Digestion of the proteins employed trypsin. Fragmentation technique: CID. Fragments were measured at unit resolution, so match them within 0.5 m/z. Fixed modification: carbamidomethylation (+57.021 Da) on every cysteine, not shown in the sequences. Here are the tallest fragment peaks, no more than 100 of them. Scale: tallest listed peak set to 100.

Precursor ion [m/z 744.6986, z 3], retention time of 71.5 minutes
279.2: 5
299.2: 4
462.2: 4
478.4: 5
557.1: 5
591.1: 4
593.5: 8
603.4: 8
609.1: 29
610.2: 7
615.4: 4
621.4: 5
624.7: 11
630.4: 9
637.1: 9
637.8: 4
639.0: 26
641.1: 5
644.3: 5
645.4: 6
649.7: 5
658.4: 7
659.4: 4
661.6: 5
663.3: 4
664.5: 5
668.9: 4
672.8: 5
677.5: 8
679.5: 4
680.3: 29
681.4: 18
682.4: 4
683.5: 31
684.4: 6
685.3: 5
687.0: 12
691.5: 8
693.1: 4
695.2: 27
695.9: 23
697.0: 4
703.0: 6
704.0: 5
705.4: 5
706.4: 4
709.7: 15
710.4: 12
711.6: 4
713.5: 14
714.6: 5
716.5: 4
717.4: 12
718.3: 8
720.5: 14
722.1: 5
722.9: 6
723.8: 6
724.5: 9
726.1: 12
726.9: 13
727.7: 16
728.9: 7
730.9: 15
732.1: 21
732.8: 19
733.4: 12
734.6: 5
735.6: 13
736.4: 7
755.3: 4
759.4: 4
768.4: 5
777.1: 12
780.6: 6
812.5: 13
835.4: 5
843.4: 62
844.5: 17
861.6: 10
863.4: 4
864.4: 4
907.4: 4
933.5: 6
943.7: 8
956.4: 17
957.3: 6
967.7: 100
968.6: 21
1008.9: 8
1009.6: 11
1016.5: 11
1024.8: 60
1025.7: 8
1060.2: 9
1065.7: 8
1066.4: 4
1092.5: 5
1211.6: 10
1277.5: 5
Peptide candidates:
#1 IANPDFKDDPYIYAFDSLK | 0.99
Molecular formula: C105H150N22O32 | Calculated mass: 2231.0787 Da | Precursor error: -2.1 ppm | Bonds covered: 12 of 18 | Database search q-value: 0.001 | Peptide ends: one end was not made by the enzyme | Order taken from the database: P4-D5, K7-D9, P10-Y11, S17-K19
Identified fragments: b3 at 299.2 | y4 at 462.2 | y10++ or y5 at 609.1 | b11++ at 639.0 | b6 at 658.4 | b6 M+1 at 659.4 | y6-NH3 at 663.3 | y6 at 680.3 | y17+++ at 683.5 | b12++ at 695.2 | b13++ at 777.1 | b14++ at 812.5 | y7 at 843.4 | y7 M+1 at 844.5 | y14++ at 861.6 | b16++ at 943.7 | y8 at 956.4 | y8 M+1 at 957.3 | y16++ at 967.7 | b9 at 1016.5 | y17++ at 1024.8 | y18++ at 1060.2